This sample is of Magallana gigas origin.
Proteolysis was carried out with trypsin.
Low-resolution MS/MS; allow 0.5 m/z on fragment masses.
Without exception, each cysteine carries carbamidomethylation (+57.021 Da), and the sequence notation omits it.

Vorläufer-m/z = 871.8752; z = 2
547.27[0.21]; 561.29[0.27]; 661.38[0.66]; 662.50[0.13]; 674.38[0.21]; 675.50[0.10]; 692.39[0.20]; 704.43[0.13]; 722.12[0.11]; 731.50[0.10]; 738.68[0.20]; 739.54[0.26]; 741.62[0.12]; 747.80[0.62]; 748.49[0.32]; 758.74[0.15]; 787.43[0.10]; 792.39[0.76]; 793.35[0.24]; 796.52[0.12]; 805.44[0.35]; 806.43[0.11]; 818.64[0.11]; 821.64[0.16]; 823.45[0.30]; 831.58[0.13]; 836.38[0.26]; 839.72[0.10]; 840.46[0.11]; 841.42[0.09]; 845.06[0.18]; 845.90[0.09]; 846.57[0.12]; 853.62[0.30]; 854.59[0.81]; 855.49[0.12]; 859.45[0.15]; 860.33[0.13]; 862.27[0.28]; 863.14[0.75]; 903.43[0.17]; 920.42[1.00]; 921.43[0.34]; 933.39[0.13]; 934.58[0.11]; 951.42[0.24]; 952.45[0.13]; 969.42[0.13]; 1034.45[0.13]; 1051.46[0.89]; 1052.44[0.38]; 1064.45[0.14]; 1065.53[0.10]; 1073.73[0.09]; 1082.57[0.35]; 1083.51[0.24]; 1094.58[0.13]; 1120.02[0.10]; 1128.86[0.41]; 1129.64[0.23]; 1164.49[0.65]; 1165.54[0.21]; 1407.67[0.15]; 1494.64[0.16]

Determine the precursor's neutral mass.
The m/z less the proton mass (1.00728), all multiplied by 2, is 1741.736 Da.

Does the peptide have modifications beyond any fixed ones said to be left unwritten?
No modification to report.

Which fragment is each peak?
y4 at 547.27, b6-H2O at 561.29, y5 at 661.38, y5 13C at 662.50, b7-H2O at 674.38, b7-H2O 13C at 675.50, b7 at 692.39, y12++ at 704.43, y13++ at 747.80, y6 at 792.39, y6 13C at 793.35, b8-H2O at 805.44, b8-H2O 13C at 806.43, y14++ at 821.64, b8 at 823.45, parent-H2O++ at 863.14, y7-NH3 at 903.43, y7 at 920.42, y7 13C at 921.43, b9-H2O at 933.39, b9 at 951.42, b9 13C at 952.45, y8-NH3 at 1034.45, y8 at 1051.46, y8 13C at 1052.44, b10-H2O at 1064.45, b10-H2O 13C at 1065.53, b10 at 1082.57, b10 13C at 1083.51, y9 at 1164.49, y9 13C at 1165.54, y12 at 1407.67, y13 at 1494.64

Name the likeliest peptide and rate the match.
* TFSGGELMQMNNEER [99%]

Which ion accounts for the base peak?
The ion y7 accounts for m/z 920.42: the last 7 residues (QMNNEER), charge 1+.

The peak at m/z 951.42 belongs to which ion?
What appears at m/z 951.42 is b9, namely the first 9 residues (TFSGGELMQ), charge 1+.

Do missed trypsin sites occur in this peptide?
None.